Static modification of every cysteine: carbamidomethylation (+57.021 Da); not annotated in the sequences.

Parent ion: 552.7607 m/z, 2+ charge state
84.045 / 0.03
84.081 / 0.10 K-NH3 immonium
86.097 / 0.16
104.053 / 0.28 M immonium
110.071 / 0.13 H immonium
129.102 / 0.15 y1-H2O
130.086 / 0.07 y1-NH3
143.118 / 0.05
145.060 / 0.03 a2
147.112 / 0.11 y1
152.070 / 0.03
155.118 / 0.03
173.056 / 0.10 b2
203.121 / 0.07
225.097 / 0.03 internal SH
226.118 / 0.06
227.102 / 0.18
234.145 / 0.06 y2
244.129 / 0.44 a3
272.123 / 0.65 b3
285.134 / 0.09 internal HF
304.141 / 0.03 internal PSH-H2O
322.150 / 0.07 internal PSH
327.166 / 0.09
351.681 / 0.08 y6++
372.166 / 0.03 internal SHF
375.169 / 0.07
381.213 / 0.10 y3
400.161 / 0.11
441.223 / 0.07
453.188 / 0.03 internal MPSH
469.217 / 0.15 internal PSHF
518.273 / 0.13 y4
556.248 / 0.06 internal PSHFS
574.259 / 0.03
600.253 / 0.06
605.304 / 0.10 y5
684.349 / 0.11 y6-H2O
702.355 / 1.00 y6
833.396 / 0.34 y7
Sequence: N[Deamidated]GVMPSHFSK
Reliability: 99%
Modifications: deamidation on N1
Cleavages seen: 8 of 9
Precursor neutral mass: 1103.507 Da
Residues the ladder does not order: N1-G2

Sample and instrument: The sample was taken from Xenopus tropicalis. Experimental condition: material: whole embryo lysate, soluble fraction; genotype: mink1 crispant; treatment: Cas9 with mink1 sgRNA injection; time: stage 12. Tandem mass spectra were obtained on LTQ Orbitrap Elite.